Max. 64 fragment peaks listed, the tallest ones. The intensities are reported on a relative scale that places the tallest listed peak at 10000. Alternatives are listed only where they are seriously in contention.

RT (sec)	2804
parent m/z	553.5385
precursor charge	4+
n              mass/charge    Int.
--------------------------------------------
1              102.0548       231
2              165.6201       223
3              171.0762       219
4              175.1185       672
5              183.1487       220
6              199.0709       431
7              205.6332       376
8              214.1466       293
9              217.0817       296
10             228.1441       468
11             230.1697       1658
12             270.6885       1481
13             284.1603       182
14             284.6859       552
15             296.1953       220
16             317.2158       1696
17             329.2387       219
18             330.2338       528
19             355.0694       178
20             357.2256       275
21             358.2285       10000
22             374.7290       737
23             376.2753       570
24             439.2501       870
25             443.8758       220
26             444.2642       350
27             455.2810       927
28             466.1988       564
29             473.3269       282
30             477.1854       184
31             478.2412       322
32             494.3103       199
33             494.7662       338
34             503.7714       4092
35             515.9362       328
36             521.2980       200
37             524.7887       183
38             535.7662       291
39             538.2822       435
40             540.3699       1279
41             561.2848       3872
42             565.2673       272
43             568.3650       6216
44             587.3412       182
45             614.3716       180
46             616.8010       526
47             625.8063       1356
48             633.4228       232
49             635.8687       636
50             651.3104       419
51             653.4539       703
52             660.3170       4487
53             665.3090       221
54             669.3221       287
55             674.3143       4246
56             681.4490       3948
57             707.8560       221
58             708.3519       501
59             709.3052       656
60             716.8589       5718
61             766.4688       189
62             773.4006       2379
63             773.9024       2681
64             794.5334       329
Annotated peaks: y1 = 175.1185; y3 = 633.4228; y3++ = 317.2158; y4++ = 374.7290; y5++ = 439.2501; y6++ = 503.7714; y7++ = 561.2848; y8++ = 625.8063; y9++ = 709.3052; b1 = 358.2285; b2 = 455.2810; b3 = 568.3650; b4 = 681.4490; b5 = 794.5334; y6-H2O++ = 494.7662; y8-H2O++ = 616.8010; y9-H3PO4++ = 660.3170; y10-H3PO4++ = 716.8589; y11-H3PO4++ = 773.4006; a1 = 330.2338; a3 = 540.3699; a4 = 653.4539; int DT-H2O = 199.0709; int DT = 217.0817; imm(E) = 102.0548; tag ion = 230.1697; y11-H3PO4++ isotope = 773.9024
Putative peptide: [TMT6plex]-QPLLLS[Phospho]EDEEDTK[TMT6plex]R [confident, 99%]
Molecular formula: C86[13C]8H158N21[15N]2O35P; Monoisotopic mass: 2210.1237 Da; Intensity explained: 78%; Cleavages seen: 12 of 13; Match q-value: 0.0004; From protein: Eukaryotic translation initiation factor 3 subunit C (Eif3c, Q8R1B4); Precursor neutral mass: 2210.125 Da; Order taken from the database: T12-K13

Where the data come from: Sample source (organism): Mus musculus. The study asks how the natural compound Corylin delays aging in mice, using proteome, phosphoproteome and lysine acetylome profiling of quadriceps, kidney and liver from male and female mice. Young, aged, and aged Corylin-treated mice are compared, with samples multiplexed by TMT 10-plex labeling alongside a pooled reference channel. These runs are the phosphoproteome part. Recorded for this sample: strain: C57BL/6J; material: quadriceps muscle; extract: TiO2 phosphopeptide enrichment (acetyl-lysine flow-through); sex: female; mixed groups: young, aged, aged + Corylin, pooled reference. Proteins were proteolysed with trypsin. Data acquired on Orbitrap Fusion Lumos.